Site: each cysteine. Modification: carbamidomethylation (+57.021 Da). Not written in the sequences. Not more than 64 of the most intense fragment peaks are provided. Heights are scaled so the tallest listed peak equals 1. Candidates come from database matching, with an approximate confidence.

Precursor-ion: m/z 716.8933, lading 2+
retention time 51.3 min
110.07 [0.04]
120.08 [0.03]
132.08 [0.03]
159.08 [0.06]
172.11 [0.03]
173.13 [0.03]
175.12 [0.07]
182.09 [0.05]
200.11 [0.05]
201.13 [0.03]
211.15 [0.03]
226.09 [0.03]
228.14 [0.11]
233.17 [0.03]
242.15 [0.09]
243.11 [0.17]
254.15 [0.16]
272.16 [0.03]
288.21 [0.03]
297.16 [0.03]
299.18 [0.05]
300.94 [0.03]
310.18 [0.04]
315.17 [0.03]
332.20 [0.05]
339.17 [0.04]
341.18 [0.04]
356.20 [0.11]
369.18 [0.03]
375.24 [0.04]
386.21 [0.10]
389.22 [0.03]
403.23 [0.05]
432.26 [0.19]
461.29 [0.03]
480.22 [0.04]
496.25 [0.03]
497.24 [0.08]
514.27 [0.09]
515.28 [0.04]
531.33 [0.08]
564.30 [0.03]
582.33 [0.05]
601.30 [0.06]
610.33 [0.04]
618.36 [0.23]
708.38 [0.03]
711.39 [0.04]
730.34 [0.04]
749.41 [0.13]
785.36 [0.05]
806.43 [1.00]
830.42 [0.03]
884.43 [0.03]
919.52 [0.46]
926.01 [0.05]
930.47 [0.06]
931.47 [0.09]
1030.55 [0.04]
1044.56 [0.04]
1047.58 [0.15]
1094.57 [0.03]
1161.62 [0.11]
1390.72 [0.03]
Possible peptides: {"ASLNQLGMSVGSLR": "confident"}
Explained intensity: 74%; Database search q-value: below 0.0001; From protein: 4-hydroxy-tetrahydrodipicolinate synthase (dapA, A0A7Z8CXJ9); Neutral mass: 1431.772 Da; Order taken from the database: A1-S2
Matched peaks: y1 (175.12); y2 (288.21); y3 (375.24); y4 (432.26); y5 (531.33); y6 (618.36); y7 (749.41); y8 (806.43); y9 (919.52); y10 (1047.58); y11 (1161.62); b2 (159.08); b3 (272.16); b4 (386.21); b5 (514.27); y10-NH3 (1030.55); b3-H2O (254.15); b4-NH3 (369.18); b5-H2O (496.25); b5-NH3 (497.24); b6-NH3 (610.33); p-NH3²⁺ (708.38); int(SL-CO) (173.13); int(SL) (201.13); int(LN) (228.14); int(QL) (242.15); int(NQ) (243.11); int(SLN-H2O) (297.16); int(QLG) (299.18); int(SLN) (315.17); int(LNQ) (356.20)

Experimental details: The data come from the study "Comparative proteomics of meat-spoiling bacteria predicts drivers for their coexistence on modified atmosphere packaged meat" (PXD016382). Recorded for this sample: material: bacterial cells; medium: meat simulation medium; time: exponential growth phase. Digestion: trypsin. The fragmentation method was HCD, and the measurements were made on Q Exactive HF-X.